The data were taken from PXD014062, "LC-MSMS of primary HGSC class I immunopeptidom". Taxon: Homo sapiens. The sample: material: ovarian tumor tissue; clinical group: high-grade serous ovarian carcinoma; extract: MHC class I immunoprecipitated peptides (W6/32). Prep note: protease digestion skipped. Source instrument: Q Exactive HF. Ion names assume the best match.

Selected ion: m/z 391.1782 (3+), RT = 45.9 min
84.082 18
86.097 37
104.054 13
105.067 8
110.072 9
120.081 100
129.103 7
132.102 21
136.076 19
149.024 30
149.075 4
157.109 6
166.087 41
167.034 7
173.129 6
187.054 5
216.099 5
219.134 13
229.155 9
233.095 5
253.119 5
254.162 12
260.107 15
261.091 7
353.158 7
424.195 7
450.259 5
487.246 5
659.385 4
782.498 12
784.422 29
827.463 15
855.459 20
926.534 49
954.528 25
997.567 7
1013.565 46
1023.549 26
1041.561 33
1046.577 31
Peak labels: immonium K-NH3 = 84.08, immonium H = 110.07, immonium F = 120.08, immonium Y = 136.08, y1 = 166.09, b2 = 216.10, y2 = 253.12, b3 = 353.16, b4 = 424.20
Sequence: SQHAKYTCSF
ID confidence: 99%
Modifications: none | Elemental formula: C51H74N14O16S | Monoisotopic mass: 1170.5128 Da | Intensity explained: 29% | Cleavages seen: 5 of 9 | Taxon: Homo sapiens | Neutral mass: 1170.513 Da